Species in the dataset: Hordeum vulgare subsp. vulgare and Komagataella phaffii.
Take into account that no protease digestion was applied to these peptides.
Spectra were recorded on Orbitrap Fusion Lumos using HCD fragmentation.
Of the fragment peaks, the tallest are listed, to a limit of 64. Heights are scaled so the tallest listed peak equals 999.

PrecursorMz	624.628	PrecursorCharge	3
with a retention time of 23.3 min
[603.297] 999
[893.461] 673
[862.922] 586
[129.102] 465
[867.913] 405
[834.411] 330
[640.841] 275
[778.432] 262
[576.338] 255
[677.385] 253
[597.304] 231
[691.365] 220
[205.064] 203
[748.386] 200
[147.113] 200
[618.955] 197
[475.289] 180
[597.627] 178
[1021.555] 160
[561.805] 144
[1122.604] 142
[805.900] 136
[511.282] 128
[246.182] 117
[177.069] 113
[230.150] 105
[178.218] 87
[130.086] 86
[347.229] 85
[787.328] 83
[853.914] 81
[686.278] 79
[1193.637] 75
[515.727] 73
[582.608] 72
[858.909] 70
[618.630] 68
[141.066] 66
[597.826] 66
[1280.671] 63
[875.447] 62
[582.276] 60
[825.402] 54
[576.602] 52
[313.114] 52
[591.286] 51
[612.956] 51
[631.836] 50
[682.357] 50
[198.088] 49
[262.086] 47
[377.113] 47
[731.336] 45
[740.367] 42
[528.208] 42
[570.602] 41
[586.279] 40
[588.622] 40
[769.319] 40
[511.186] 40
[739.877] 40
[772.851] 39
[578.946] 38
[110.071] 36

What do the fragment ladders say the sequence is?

The precursor's neutral mass is 1870.862 Da, given m/z 624.628 and charge 3+.

Beginning at water plus a proton (19.018), read the y ions from the C-terminus:
y1 147.113: +128.095 = K
y2 246.182: +99.069 = V
y3 347.229: +101.047 = T
y(n) 475.289: +128.060 = a gap that could be Q, or A + G
y(n) 576.338: +101.049 = T
y(n) 677.385: +101.047 = T
y(n) 778.432: +101.047 = T
y(n) 893.461: +115.029 = D
y(n) 1021.555: +128.094 = K
y(n) 1122.604: +101.049 = T
y(n) 1193.637: +71.033 = A
y(n) 1280.671: +87.034 = S
MH+ minus the last y ion: 591.20 = residues left unassigned

Take a proton (1.007) as the start and read the b series from the N-terminus:
b2 205.064: +204.057 = a gap that could be G + M(+15.99)
b3 262.086: +57.022 = G
b4 377.113: +115.027 = D

Given the precursor mass, the b ion at 377.113 and the y ion at 1280.671 break bonds that are 215.09 apart: a gap that could be N + T, or Q + S

So far the sequence reads [204.057 Da]GD[215.09 Da]SATKDTTT[128.060 Da]TVK, with masses in place of the unread parts.

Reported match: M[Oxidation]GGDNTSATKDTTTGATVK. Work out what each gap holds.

Gap 204.057 -> M[Oxidation]G (204.057)
Gap 215.09 -> NT (215.091)
Gap 128.060 -> GA (128.059)
The whole peptide comes to 1870.858 Da, against 1870.862 measured.

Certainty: 0.99
Annotated peaks:
  603.297 p-CH4SO³⁺
  893.461 y9
  862.922 y18²⁺
  129.102 y1-H2O
  834.411 y17²⁺
  640.841 y13²⁺
  778.432 y8
  576.338 y6
  677.385 y7
  691.365 y14²⁺
  205.064 b2
  748.386 y15²⁺
  147.113 y1
  618.955 p-NH3³⁺
  475.289 y5
  1021.555 y10
  561.805 y11²⁺
  1122.604 y11
  805.900 y16²⁺
  511.282 y10²⁺
  246.182 y2
  177.069 a2
  230.150 int. TK
  130.086 y1-NH3
  347.229 y3
  787.328 b9-CH4SO
  853.914 y18-H2O²⁺
  686.278 b8-CH4SO
  1193.637 y12
  618.630 p-H2O³⁺
  141.066 b2-CH4SO
  1280.671 y13
  875.447 y9-H2O
  825.402 y17-H2O²⁺
  313.114 b4-CH4SO
  631.836 y13-H2O²⁺
  682.357 y14-H2O²⁺
  198.088 b3-CH4SO
  262.086 b3
  377.113 b4
  528.208 b6-CH4SO
  739.877 y15-NH3²⁺